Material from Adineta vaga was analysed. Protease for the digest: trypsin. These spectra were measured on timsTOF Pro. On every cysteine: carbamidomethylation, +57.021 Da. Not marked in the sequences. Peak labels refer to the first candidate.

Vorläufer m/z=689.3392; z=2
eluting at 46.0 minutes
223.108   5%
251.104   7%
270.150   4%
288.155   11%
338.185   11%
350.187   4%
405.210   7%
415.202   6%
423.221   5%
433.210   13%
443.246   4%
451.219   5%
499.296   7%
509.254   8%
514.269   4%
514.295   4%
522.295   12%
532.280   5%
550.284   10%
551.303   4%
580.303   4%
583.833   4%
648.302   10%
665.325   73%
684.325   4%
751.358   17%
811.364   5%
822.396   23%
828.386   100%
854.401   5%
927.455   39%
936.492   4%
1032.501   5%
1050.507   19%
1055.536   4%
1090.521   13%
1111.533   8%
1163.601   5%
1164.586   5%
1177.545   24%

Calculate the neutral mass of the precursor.
Taking the proton mass 1.00728 off the m/z and then multiplying by 2 gives 1376.664 Da.

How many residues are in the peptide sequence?
11 residues long.

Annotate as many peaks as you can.
338.185 → y2 +YR
665.325 → y5 +PTE
828.386 → y6 +Y
927.455 → y7 +V
1090.521 → y8 +Y
1177.545 → y9 +S
288.155 → b3 +SLS
451.219 → b4 +Y
550.284 → b5 +V
648.302 → y5-NH3
811.364 → y6-NH3
433.210 → b4-H2O
532.280 → b5-H2O
423.221 → a4
522.295 → a5
223.108 → int. SY-CO
251.104 → int. SY

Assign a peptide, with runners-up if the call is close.
SLSYVYPTEYR
ID confidence: 99%

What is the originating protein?
Proteasome activator complex subunit 4 (EDS130_LOCUS6223, A0A813UFQ1, Adineta ricciae), residues 732 to 742 (other genes whose proteins hold it: 15).

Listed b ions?
b3, b4 and b5.